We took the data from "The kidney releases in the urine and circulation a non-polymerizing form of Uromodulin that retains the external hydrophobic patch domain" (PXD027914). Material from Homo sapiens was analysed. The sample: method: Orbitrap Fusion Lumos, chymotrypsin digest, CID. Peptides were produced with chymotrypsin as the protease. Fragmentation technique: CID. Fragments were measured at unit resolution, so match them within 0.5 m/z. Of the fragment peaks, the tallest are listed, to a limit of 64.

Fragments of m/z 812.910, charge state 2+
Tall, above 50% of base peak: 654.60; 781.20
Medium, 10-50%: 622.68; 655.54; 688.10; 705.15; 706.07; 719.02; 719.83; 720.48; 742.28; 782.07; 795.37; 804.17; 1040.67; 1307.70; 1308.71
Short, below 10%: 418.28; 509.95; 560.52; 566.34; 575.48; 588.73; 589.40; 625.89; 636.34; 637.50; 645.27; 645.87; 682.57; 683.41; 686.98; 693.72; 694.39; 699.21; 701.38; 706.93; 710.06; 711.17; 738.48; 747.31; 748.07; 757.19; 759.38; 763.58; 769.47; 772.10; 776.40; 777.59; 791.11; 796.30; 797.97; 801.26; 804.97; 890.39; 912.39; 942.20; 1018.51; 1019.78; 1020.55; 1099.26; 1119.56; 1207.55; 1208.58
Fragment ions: 418.28: y4+, 781.20: y7+ +TM(+15.99)D, 912.39: y8+ +M, 1040.67: y9+ +K, 1307.70: y12+ +PGL, 654.60: y12++, 769.47: y14++ +VM, 1207.55: b11+, 719.02: b13++ +KT, 804.17: precursor-H2O++, 782.07: y7+ isotope, 1208.58: b11+ isotope, 1308.71: y12+ isotope
Ranking:
1) SVMPGLKMTM(+15.99)DKTGL, probability 75%
2) SVMPGLKM(+15.99)TMDKTGL, probability 20%
The doubt is over which residue is modified.
Protein match: Inter-alpha-trypsin inhibitor heavy chain H4 (ITIH4, Q14624) | Residues: 820-834 | Protein's organism: Homo sapiens